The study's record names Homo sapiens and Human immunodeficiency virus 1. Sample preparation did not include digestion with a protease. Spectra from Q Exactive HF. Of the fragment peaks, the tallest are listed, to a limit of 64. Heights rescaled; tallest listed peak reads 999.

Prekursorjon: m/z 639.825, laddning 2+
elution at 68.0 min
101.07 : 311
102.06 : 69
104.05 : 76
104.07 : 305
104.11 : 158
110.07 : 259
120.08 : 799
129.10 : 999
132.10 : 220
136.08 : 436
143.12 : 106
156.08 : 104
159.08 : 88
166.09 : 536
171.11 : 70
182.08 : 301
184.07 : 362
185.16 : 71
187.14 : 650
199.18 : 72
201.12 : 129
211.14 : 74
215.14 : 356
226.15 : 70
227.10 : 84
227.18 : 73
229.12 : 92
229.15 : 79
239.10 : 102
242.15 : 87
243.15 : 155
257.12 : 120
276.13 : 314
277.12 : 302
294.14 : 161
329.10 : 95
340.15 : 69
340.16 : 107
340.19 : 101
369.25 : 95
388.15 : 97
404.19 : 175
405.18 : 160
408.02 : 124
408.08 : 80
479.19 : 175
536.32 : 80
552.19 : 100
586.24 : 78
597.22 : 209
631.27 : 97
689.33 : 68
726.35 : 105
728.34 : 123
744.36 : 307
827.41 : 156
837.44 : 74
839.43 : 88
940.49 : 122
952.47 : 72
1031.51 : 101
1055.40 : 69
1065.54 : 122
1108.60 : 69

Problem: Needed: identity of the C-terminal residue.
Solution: Phenylalanine (F).

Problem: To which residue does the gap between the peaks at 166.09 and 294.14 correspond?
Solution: A difference of 128.05 is observed; it matches glutamine (Q), residue mass 128.06.

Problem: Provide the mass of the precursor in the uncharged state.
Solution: 1277.635 Da = 2 × (m/z − 1.00728).

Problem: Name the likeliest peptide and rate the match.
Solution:
#1 VAM(ox)SPELIQQF [high]

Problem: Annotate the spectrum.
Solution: imm Q (101.07), imm E (102.06), imm M (104.05), imm F (120.08), a2 (143.12), y1 (166.09), b2 (171.11), y2-H2O (276.13), y2-NH3 (277.12), y2 (294.14), internal PEL (340.19), y3-H2O (404.19), b4 (405.18), b6 (631.27), b7-H2O (726.35), b7 (744.36), b8-H2O (839.43)

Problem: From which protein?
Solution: Importin-9 (IPO9, Q96P70, Homo sapiens), residues 507 to 517.

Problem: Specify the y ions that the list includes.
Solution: y1 and y2.